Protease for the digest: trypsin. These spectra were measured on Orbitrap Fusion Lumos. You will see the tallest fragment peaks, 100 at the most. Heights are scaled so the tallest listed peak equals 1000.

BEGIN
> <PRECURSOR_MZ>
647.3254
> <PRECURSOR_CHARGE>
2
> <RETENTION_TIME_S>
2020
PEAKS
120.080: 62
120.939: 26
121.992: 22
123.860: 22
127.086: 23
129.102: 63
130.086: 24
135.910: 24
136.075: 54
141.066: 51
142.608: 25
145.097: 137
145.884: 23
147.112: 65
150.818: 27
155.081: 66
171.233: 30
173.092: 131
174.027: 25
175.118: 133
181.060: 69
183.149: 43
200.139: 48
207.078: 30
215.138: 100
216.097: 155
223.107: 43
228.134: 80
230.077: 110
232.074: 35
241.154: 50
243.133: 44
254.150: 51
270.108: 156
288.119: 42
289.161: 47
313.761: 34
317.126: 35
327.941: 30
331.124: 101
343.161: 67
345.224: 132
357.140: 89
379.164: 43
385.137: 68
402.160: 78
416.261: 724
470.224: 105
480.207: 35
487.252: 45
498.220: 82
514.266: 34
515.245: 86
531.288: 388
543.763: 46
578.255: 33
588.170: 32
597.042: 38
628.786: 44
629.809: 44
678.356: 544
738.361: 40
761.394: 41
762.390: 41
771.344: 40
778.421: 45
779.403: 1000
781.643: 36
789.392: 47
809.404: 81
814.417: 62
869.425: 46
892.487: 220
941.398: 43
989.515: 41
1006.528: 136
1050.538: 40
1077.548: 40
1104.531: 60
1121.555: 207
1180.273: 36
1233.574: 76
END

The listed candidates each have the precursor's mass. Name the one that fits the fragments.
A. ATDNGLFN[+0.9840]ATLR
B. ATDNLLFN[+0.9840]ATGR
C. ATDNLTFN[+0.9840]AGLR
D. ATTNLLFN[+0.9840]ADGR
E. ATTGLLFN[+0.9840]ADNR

The answer is C. How many b and y ions match? 7 for A, 9 for B, 13 for C, 3 for D and 4 for E.

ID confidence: 0.99
Fragment annotation: [(175.118, "y1"), (345.224, "y3"), (416.261, "y4"), (531.288, "y5"), (678.356, "y6"), (779.403, "y7"), (892.487, "y8"), (1006.528, "y9"), (1121.555, "y10"), (173.092, "b2"), (288.119, "b3"), (402.160, "b4"), (515.245, "b5"), (514.266, "y5-NH3"), (761.394, "y7-H2O"), (1104.531, "y10-NH3"), (155.081, "b2-H2O"), (270.108, "b3-H2O"), (385.137, "b4-NH3"), (498.220, "b5-NH3"), (145.097, "a2"), (487.252, "a5"), (200.139, "NL-CO internal"), (215.138, "LT internal"), (228.134, "NL internal"), (230.077, "DN internal"), (331.124, "TDN internal"), (343.161, "DNL internal"), (120.080, "imm F")]